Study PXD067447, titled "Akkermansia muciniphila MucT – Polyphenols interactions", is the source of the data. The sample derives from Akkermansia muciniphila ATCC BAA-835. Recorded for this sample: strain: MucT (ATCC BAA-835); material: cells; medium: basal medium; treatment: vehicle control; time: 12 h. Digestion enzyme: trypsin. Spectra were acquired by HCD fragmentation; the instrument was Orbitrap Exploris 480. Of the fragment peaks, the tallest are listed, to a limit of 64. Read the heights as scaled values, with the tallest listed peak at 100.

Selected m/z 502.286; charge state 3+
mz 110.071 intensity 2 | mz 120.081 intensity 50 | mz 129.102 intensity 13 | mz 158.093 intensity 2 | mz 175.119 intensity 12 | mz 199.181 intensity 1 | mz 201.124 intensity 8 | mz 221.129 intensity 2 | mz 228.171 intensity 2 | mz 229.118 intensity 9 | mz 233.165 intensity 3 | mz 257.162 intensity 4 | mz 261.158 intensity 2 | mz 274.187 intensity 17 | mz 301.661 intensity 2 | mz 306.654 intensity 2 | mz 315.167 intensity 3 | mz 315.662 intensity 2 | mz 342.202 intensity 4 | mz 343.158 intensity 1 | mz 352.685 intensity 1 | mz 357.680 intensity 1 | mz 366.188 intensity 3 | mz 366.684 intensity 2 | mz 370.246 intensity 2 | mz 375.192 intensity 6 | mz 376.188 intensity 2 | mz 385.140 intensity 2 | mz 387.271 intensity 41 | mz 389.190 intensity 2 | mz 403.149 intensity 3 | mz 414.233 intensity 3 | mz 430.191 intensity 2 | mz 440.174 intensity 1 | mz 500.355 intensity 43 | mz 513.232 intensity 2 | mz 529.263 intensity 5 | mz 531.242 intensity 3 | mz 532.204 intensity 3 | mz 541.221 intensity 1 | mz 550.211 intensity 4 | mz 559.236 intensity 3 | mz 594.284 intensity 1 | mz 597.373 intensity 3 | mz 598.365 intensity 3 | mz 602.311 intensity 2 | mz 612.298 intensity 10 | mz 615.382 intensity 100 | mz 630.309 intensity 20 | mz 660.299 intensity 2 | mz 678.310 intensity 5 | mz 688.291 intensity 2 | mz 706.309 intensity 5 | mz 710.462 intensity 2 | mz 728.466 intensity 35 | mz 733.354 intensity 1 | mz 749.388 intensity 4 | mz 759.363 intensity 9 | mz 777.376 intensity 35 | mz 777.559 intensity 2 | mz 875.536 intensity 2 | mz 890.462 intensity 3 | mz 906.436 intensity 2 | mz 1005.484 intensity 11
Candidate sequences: {"VKGEDTFLDLIVR": "95%"}
Modifications: none; Molecular formula: C68H113N17O21; Intensity explained: 85%; Bond coverage: 10 of 12; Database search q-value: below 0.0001
Fragment matches: 120.081 = Imm-F, 158.093 = y1-NH3, 175.119 = y1, 201.124 = LD-CO internal, 228.171 = b2, 229.118 = LD internal, 233.165 = FL-CO internal, 257.162 = y2-NH3, 261.158 = FL internal, 274.187 = y2, 306.654 = b6-H2O(2+), 315.167 = KGE internal, 315.662 = b6(2+), 342.202 = LDL internal, 370.246 = y3-NH3, 376.188 = FLD internal, 387.271 = y3, 389.190 = b7(2+), 403.149 = GEDT internal, 414.233 = b4, 430.191 = KGED internal, 500.355 = y4, 529.263 = b5, 597.373 = y5-H2O, 602.311 = y10-NH3(2+), 612.298 = b6-H2O, 615.382 = y5, 630.309 = b6, 710.462 = y6-H2O, 728.466 = y6, 759.363 = b7-H2O, 777.376 = b7, 875.536 = y7, 890.462 = b8, 1005.484 = b9